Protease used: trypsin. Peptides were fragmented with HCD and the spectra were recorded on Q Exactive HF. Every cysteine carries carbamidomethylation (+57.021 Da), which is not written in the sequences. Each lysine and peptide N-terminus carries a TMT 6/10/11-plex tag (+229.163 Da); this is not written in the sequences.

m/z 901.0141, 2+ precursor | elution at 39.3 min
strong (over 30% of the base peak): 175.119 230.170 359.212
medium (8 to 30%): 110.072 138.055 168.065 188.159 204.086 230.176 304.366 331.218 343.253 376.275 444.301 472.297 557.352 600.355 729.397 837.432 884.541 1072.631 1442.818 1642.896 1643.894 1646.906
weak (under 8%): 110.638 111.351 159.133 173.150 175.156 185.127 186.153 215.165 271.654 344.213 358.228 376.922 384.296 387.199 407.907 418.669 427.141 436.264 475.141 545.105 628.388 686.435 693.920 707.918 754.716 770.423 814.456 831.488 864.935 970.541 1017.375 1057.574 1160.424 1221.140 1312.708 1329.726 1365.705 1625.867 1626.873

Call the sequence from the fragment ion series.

The precursor ion at m/z 901.0141 carries charge 2+, so its neutral mass is 1800.014 Da.

Start at 19.018 (water plus a proton) and follow the y series from the C-terminus:
y1 175.119: +156.101 = R
y3 387.199: +212.080 = perhaps D + P (order unknown)
y5 831.488: +444.289 = perhaps K(+229.16) + S (order unknown)
y7 1072.631: +241.143 = perhaps L/I + Q (order unknown)
y9 1329.726: +257.095 = perhaps C(+57.02) + P, or E + Q (order unknown)
y10 1442.818: +113.092 = L/I
Last y ion to whole peptide (MH+): 358.20 = E with the terminal +229.16

b ions, from the N-terminus, starting at a proton (1.007):
b1 359.212: +358.205 = E with the terminal +229.16
b2 472.297: +113.085 = L/I
b3 600.355: +128.058 = Q
b4 729.397: +129.042 = E
b6 970.541: +241.144 = perhaps L/I + Q (order unknown)
b7 1057.574: +87.033 = S

Across the two ladders, b 1057.574 to the complement of y 387.199: 357.26 = K(+229.16)

Sequence with mass gaps: ELQE[241.144 Da]SK[212.080 Da]R. Any L could be I.

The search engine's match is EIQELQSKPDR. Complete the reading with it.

241.144 = LQ (calculated 241.143)
212.080 = PD (calculated 212.080)
Peptide mass: 1800.015 Da (calculated).

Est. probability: 0.99
Annotated peaks: 175.119 is y1, 387.199 is y3, 831.488 is y5, 1072.631 is y7, 1329.726 is y9, 1442.818 is y10, 359.212 is b1, 472.297 is b2, 600.355 is b3, 729.397 is b4, 970.541 is b6, 1057.574 is b7, 707.918 is b8++, 814.456 is y5-NH3, 1312.708 is y9-NH3, 331.218 is a1, 444.301 is a2, 686.435 is LQSK internal, 230.170 is whole tag